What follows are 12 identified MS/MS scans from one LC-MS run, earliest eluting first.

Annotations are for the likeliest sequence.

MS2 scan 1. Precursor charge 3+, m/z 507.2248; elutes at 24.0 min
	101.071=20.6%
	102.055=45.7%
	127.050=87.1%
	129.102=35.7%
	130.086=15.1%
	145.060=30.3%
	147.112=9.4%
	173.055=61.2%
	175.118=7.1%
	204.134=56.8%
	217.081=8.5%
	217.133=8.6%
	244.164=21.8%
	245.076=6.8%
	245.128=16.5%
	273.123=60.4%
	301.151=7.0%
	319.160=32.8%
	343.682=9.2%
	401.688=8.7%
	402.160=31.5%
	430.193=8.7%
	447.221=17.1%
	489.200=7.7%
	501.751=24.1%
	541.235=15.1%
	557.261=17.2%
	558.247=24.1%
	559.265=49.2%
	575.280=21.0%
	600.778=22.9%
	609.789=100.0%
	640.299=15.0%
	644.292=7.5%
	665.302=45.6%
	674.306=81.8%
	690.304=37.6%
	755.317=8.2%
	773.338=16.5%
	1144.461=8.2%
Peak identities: {"147.112": "y1+", "204.134": "y2+", "319.160": "y3+", "447.221": "y4+", "575.280": "y5+", "690.304": "y6+", "501.751": "y9++", "559.265": "y10++", "609.789": "y11++", "674.306": "y12++", "173.055": "b2+", "129.102": "y1-H2O+", "130.086": "y1-NH3+", "301.151": "y3-H2O+", "430.193": "y4-NH3+", "557.261": "y5-H2O+", "558.247": "y5-NH3+", "600.778": "y11-H2O++", "665.302": "y12-H2O++", "145.060": "a2+", "217.081": "TD internal", "245.076": "DE internal", "101.071": "imm. Q", "102.055": "imm. E"}
Possible peptides:
1. GDETDRGVDQQDGK, 0.99
Taxon: Homo sapiens
Observed mass: 1518.653 Da

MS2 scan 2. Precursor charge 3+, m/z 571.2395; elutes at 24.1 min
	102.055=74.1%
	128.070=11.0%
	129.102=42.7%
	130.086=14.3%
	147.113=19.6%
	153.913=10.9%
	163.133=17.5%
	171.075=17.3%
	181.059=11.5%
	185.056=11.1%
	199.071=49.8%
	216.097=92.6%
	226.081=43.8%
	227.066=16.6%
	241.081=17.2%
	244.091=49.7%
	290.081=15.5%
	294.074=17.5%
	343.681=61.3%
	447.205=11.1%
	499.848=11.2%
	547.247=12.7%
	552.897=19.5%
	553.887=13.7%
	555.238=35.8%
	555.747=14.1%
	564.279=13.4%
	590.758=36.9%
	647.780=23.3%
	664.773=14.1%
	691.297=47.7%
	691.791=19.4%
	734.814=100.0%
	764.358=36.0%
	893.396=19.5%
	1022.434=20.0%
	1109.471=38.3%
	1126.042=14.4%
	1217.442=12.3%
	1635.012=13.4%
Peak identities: {"147.113": "y1+", "564.279": "y4+", "764.358": "y6+", "893.396": "y7+", "447.205": "y7++", "1022.434": "y8+", "1109.471": "y9+", "555.238": "y9++", "590.758": "y10++", "647.780": "y11++", "691.297": "y12++", "734.814": "y13++", "244.091": "b2+", "129.102": "y1-H2O+", "130.086": "y1-NH3+", "547.247": "y4-NH3+", "226.081": "b2-H2O+", "227.066": "b2-NH3+", "216.097": "a2+", "290.081": "C[+57.0215]E internal", "102.055": "imm. E"}
Possible peptides:
1. NESSNASEEEAC[+57.0215]EKK, 0.99
Taxon: Homo sapiens
Observed mass: 1710.697 Da

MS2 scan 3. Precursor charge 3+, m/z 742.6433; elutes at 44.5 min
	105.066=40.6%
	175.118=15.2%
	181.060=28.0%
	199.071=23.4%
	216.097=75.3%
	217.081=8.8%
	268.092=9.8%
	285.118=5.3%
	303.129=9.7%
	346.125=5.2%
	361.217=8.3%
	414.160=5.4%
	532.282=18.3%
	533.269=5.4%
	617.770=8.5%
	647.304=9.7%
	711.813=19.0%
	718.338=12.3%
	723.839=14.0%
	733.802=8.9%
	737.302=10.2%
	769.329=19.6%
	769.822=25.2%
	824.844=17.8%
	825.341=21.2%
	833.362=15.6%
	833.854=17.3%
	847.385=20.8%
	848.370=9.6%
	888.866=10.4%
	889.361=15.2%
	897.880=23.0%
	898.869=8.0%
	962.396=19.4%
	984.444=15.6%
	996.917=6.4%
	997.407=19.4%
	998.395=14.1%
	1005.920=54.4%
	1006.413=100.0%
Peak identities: {"175.118": "y1+", "361.217": "y3+", "532.282": "y5+", "647.304": "y6+", "718.338": "y7+", "847.385": "y8+", "984.444": "y9+", "617.770": "y11++", "711.813": "y13++", "769.329": "y14++", "833.362": "y15++", "897.880": "y16++", "962.396": "y17++", "1005.920": "y18++", "216.097": "b2+", "303.129": "b3+", "824.844": "y15-NH3++", "888.866": "y16-H2O++", "889.361": "y16-NH3++", "996.917": "y18-H2O++", "997.407": "y18-NH3++", "199.071": "b2-NH3+", "285.118": "b3-H2O+", "414.160": "b4-H2O+", "217.081": "SE internal", "346.125": "SEE internal", "825.341": "y15-NH3++ iso1", "1006.413": "y18++ iso1"}
Possible peptides:
1. SQSEEQDTSSYHEAN[+0.9840]GNSVR, 0.90
2. SQSEEQDTSSYHEANGN[+0.9840]SVR, 0.05
These differ only in where the modification sits.
Taxon: Homo sapiens
Observed mass: 2224.908 Da

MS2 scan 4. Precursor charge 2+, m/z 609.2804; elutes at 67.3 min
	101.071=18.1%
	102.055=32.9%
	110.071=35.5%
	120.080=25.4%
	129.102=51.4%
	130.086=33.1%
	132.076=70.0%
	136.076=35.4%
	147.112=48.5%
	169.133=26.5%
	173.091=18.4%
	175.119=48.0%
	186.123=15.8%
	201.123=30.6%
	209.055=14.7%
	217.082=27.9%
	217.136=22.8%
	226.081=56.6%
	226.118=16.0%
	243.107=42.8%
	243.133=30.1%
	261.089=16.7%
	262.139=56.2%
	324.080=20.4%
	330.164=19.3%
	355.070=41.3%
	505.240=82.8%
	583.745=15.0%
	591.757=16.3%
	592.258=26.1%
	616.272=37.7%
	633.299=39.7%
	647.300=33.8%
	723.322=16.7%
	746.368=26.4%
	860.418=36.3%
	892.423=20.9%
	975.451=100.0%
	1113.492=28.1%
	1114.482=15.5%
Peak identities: {"147.112": "y1+", "262.139": "y2+", "505.240": "y4+", "633.299": "y5+", "860.418": "y7+", "975.451": "y8+", "243.107": "b2+", "129.102": "y1-H2O+", "130.086": "y1-NH3+", "616.272": "y5-NH3+", "226.081": "b2-NH3+", "101.071": "imm. Q"}
Possible peptides:
1. NQDNLQGWN[+0.9840]K, 0.99
Taxon: Homo sapiens
Observed mass: 1216.546 Da

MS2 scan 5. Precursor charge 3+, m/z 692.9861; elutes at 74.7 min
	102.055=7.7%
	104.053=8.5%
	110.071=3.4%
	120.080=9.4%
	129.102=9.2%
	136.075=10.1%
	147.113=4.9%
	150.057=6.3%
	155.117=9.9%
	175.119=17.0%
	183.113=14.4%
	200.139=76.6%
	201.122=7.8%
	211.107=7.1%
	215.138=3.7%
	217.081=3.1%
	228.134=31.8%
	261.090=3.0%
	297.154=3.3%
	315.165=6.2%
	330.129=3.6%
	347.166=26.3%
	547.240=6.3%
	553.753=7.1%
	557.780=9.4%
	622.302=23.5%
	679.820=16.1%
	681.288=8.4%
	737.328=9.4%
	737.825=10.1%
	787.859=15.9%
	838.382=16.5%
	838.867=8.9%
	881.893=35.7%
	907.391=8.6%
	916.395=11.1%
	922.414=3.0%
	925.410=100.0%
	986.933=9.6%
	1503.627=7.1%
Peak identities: {"175.119": "y1+", "347.166": "y3+", "557.780": "y10++", "622.302": "y11++", "679.820": "y12++", "737.328": "y13++", "787.859": "y14++", "838.382": "y15++", "881.893": "y16++", "925.410": "y17++", "228.134": "b2+", "315.165": "b3+", "916.395": "y17-H2O++", "211.107": "b2-NH3+", "297.154": "b3-H2O+", "200.139": "a2+", "183.113": "LS-H2O internal", "201.122": "LS internal", "217.081": "TD internal", "102.055": "imm. E", "737.825": "y13++ iso1"}
Possible peptides:
1. NLSSTTDDEAPRLSQN[+0.9840]GDR, 0.95
Taxon: Homo sapiens
Observed mass: 2075.936 Da

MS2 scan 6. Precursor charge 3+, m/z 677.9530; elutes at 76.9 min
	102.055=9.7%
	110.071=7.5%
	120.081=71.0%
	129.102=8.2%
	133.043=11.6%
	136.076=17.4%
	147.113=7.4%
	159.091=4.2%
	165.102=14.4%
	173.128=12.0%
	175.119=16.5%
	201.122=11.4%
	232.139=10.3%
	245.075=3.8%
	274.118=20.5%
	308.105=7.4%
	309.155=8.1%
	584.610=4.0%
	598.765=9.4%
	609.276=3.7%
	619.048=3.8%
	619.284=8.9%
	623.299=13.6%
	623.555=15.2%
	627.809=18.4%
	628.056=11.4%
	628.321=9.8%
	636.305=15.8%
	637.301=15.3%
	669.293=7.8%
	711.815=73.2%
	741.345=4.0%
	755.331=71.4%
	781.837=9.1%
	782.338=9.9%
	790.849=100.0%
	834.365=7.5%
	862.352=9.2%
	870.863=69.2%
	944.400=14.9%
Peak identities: {"175.119": "y1+", "232.139": "y2+", "636.305": "y5+", "598.765": "y10++", "711.815": "y12++", "755.331": "y13++", "790.849": "y14++", "870.863": "y15++", "944.400": "y16++", "619.284": "y5-NH3+", "781.837": "y14-H2O++", "782.338": "y14-NH3++", "862.352": "y15-NH3++", "274.118": "b3-H2O+", "308.105": "FC[+57.0215] internal", "102.055": "imm. E", "120.081": "imm. F", "133.043": "imm. C(cam)"}
Possible peptides:
1. GSFC[+57.0215]ASPESSRDDFQEGR, 0.99
Taxon: Homo sapiens
Observed mass: 2030.837 Da

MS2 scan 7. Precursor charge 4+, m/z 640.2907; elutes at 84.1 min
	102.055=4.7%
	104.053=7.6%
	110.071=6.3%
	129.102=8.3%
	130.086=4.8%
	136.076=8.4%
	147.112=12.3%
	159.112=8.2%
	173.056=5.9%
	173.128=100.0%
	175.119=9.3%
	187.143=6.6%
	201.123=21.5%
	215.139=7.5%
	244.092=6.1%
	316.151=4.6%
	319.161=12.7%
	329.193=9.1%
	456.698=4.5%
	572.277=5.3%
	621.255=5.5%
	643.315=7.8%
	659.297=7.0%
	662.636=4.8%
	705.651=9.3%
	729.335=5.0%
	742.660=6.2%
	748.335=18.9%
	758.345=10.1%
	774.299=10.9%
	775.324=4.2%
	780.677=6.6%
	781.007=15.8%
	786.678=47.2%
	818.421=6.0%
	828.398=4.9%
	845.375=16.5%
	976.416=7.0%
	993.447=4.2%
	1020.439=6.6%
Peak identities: {"147.112": "y1+", "319.161": "y3+", "659.297": "y7+", "621.255": "y12++", "993.447": "y19++", "662.636": "y19+++", "705.651": "y20+++", "729.335": "y21+++", "748.335": "y22+++", "786.678": "y23+++", "201.123": "b2+", "316.151": "b3+", "129.102": "y1-H2O+", "130.086": "y1-NH3+", "173.128": "a2+", "173.056": "DG internal", "244.092": "EN internal", "102.055": "imm. E", "110.071": "imm. H"}
Possible peptides:
1. SLDGAEFSRPASVSENHDAGPDGDK, 0.90
Taxon: Homo sapiens
Observed mass: 2557.134 Da
Likely interfering peptide: LEEDDGDVAMSDAQDGPR (3+, m/z 640.60): y1+ 175.119, y3+ 329.193, y5+ 572.277, y6+ 643.315, y7+ 758.345, y8+ 845.375, y9+ 976.416

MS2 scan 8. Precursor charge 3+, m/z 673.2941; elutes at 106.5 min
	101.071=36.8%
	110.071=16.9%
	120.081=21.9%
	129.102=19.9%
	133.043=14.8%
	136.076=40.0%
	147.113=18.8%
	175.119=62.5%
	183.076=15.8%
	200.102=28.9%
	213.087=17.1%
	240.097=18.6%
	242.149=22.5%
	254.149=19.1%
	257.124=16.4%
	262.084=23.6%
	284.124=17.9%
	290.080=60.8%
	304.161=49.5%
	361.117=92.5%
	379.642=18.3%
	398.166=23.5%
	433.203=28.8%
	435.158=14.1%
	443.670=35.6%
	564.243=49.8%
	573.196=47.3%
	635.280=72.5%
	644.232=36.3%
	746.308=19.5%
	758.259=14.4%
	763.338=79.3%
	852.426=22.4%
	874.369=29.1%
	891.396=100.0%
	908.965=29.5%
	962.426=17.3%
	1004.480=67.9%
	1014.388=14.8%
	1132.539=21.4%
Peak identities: {"175.119": "y1+", "304.161": "y2+", "433.203": "y3+", "564.243": "y4+", "635.280": "y5+", "763.338": "y6+", "891.396": "y7+", "1004.480": "y8+", "1132.539": "y9+", "290.080": "b2+", "361.117": "b3+", "573.196": "b5+", "644.232": "b6+", "1014.388": "b9+", "746.308": "y6-NH3+", "874.369": "y7-NH3+", "133.043": "a1+", "262.084": "a2+", "200.102": "QA internal", "213.087": "PD internal", "242.149": "QL internal", "257.124": "QQ internal", "284.124": "APD internal", "398.166": "PDAN internal", "101.071": "imm. Q"}
Possible peptides:
1. C[+57.0215]EAPDANQQLQQAMEER, 0.99
Taxon: Homo sapiens
Observed mass: 2016.860 Da

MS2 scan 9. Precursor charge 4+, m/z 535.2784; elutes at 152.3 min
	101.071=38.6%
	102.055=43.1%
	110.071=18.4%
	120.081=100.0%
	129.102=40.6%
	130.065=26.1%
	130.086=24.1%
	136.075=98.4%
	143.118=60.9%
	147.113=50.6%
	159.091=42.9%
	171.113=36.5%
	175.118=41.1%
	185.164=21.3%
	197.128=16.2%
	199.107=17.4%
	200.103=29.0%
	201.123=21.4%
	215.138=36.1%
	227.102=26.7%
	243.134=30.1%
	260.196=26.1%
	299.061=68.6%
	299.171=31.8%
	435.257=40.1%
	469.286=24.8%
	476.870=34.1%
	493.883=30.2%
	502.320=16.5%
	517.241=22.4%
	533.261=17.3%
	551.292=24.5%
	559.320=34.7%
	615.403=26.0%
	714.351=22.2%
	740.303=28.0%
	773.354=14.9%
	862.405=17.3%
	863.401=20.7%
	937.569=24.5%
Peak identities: {"147.113": "y1+", "260.196": "y2+", "502.320": "y4+", "615.403": "y5+", "937.569": "y8+", "469.286": "y8++", "171.113": "b2+", "299.171": "b3+", "129.102": "y1-H2O+", "130.086": "y1-NH3+", "143.118": "a2+", "200.103": "AQ internal", "215.138": "LE-CO internal", "243.134": "LE internal", "101.071": "imm. Q", "102.055": "imm. E", "110.071": "imm. H", "120.081": "imm. F", "136.075": "imm. Y"}
Possible peptides:
1. VAQYPFEDHNPPQLELIK, 0.90
Taxon: Homo sapiens
Observed mass: 2137.084 Da

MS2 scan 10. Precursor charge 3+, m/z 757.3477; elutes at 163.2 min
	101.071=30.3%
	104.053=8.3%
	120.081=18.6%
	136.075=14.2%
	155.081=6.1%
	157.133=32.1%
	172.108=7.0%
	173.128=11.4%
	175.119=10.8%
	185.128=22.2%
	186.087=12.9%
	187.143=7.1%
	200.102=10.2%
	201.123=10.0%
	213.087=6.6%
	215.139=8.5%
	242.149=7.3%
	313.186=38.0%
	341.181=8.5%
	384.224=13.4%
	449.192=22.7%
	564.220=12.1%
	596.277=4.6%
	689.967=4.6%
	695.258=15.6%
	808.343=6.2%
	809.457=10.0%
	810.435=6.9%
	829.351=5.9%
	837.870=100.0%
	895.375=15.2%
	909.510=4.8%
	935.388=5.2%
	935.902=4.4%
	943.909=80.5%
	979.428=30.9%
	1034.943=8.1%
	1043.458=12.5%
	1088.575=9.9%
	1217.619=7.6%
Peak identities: {"175.119": "y1+", "449.192": "y3+", "564.220": "y4+", "695.258": "y5+", "808.343": "y6+", "895.375": "y7+", "837.870": "y13++", "943.909": "y15++", "979.428": "y16++", "1043.458": "y17++", "185.128": "b2+", "313.186": "b3+", "384.224": "b4+", "829.351": "y13-NH3++", "935.388": "y15-NH3++", "1034.943": "y17-NH3++", "157.133": "a2+", "172.108": "QA-CO internal", "173.128": "SL-CO internal", "200.102": "QA internal", "201.123": "SL internal", "213.087": "PD internal", "242.149": "LQ internal", "101.071": "imm. Q", "104.053": "imm. M", "120.081": "imm. F", "136.075": "imm. Y"}
Possible peptides:
1. ALQAPDPTRDYFSLMDC[+57.0215]NR, 0.99
Taxon: Homo sapiens
Observed mass: 2269.021 Da

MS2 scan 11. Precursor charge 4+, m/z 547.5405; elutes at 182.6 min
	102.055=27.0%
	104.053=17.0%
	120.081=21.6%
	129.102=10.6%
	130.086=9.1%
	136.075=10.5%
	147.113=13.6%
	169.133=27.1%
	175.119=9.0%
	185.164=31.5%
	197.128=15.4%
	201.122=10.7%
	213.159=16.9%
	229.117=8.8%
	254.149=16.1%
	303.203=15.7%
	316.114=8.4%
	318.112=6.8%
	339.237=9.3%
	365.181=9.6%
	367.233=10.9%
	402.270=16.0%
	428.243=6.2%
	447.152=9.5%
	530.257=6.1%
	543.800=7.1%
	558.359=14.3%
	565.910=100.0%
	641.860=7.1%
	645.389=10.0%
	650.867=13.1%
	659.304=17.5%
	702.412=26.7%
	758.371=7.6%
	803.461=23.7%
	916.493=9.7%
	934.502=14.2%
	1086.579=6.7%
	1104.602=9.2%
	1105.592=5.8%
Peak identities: {"147.113": "y1+", "303.203": "y3+", "402.270": "y4+", "558.359": "y6+", "645.389": "y7+", "702.412": "y8+", "803.461": "y9+", "934.502": "y10+", "1104.602": "y12+", "650.867": "y14++", "213.159": "b2+", "659.304": "b6+", "758.371": "b7+", "129.102": "y1-H2O+", "130.086": "y1-NH3+", "916.493": "y10-H2O+", "543.800": "y12-H2O++", "641.860": "y14-H2O++", "185.164": "a2+", "169.133": "PV-CO internal", "197.128": "PV internal", "201.122": "EV-CO internal", "229.117": "EV internal", "254.149": "PVG internal", "316.114": "GEE internal", "318.112": "MGE internal", "367.233": "PVGL internal", "447.152": "MGEE internal", "102.055": "imm. E", "104.053": "imm. M"}
Possible peptides:
1. VIMGEEVEPVGLMTGSGVVGVK, 0.99
Taxon: Homo sapiens
Observed mass: 2186.133 Da

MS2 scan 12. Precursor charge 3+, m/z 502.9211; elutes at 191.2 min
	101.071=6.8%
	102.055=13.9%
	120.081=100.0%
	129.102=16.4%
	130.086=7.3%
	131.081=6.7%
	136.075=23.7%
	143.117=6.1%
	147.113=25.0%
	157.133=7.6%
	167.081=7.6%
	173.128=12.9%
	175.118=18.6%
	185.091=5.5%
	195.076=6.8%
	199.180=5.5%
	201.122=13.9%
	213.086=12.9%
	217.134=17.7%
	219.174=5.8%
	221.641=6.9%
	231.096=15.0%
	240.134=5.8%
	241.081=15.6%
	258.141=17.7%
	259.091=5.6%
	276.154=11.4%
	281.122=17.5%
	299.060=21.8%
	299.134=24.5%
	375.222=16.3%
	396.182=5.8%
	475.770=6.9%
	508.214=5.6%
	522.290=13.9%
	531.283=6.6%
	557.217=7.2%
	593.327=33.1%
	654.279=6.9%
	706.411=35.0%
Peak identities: {"147.113": "y1+", "276.154": "y2+", "375.222": "y3+", "522.290": "y4+", "593.327": "y5+", "706.411": "y6+", "475.770": "y8++", "259.091": "b2+", "557.217": "b5+", "129.102": "y1-H2O+", "130.086": "y1-NH3+", "258.141": "y2-H2O+", "241.081": "b2-H2O+", "102.055": "a1+", "231.096": "a2+", "167.081": "PS-H2O internal", "185.091": "PS internal", "281.122": "PSN-H2O internal", "299.134": "PSN internal", "120.081": "imm. F"}
Possible peptides:
1. EEPSNPFLAFVEK, 0.99
Taxon: Homo sapiens
Observed mass: 1505.741 Da

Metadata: The sample comes from Homo sapiens. Experimental condition: material: colorectal tissue, microdissected cells (FFPE); clinical group: adenoma. The protease here was trypsin. MS/MS fragmentation: HCD.